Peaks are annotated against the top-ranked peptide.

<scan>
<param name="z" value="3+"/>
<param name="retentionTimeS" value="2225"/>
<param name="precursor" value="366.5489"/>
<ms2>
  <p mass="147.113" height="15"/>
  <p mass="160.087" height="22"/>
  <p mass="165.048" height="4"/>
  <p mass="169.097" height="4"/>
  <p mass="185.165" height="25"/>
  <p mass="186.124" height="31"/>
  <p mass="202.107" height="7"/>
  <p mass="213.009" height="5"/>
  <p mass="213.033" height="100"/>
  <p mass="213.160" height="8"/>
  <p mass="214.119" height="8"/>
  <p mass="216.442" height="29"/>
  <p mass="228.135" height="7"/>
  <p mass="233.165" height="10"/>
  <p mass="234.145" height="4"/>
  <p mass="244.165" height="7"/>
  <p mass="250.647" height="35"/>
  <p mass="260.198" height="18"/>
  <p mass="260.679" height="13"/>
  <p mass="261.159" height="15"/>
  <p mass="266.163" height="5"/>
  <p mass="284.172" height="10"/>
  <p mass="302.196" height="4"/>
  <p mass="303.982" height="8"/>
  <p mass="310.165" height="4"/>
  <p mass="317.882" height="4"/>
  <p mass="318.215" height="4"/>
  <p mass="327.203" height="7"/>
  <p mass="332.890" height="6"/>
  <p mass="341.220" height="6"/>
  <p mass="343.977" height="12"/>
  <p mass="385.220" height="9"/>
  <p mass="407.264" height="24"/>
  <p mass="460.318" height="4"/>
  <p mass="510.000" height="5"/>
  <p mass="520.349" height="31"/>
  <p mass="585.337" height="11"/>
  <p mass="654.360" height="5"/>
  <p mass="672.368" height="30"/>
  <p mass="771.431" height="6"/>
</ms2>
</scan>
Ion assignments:
m/z 147.11: y1+
m/z 185.17: a2+
m/z 213.16: b2+
m/z 266.16: y2-H2O+
m/z 284.17: y2+
m/z 327.20: b3+
m/z 385.22: y3+
m/z 585.34: y5+
m/z 654.36: y6-H2O+
m/z 672.37: y6+
m/z 771.43: y7+
Putative IDs:
1) VINVSSITHK (99%)
PTMs: none | Chemical formula: C48H84N14O15 | Monoisotopic mass: 1096.6241 Da | Backbone bonds with an ion: 7 of 9 | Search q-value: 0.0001 | Observed mass: 1096.625 Da

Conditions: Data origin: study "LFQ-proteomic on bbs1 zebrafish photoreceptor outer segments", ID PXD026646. This sample is of Danio rerio origin. The sample: material: photoreceptor outer segments (retina); genotype: bbs1 knockout; time: adult, 5 months; extract: sucrose gradient enriched outer segments. Digestion was done with trypsin. For these measurements the instrument was Q Exactive HF and fragmentation was done by HCD.